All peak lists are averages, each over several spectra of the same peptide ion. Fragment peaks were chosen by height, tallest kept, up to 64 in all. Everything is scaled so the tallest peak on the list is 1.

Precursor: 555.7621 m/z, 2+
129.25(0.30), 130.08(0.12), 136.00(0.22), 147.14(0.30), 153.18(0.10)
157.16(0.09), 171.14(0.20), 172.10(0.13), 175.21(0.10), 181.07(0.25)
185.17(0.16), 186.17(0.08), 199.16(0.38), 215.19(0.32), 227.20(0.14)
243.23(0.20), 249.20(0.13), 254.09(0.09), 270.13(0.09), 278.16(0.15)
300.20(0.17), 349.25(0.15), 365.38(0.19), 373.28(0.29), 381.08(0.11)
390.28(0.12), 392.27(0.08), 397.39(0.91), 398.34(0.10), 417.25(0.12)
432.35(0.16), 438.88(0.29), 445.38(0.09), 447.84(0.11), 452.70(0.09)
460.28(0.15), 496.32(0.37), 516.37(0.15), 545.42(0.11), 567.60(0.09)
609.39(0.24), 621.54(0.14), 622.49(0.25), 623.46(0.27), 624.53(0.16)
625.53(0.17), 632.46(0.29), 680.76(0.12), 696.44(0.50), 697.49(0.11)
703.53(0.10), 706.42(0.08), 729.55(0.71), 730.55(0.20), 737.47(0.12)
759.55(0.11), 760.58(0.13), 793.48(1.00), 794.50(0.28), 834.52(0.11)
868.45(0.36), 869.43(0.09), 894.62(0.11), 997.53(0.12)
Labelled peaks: 793.48 is y7 | 397.39 is y7^2 | 696.44 is y6 | 199.16 is b2-H2O | 496.32 is y4 | 147.14 is y1 | 794.50 is y7+i | 609.39 is y5 | 300.20 is b3-H2O | 278.16 is y2 | 349.25 is y3 | 447.84 is y8^2 | 697.49 is y6+i | 894.62 is y8
Suggested sequence: ESTPSIM[+15.9949]AMK (0.95)
Mods: oxidation on M7; Cleavages seen: 8 of 9

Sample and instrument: Biological source: Zea mays. Fragmentation: HCD. Fragments were measured at unit resolution, so match them within 0.5 m/z.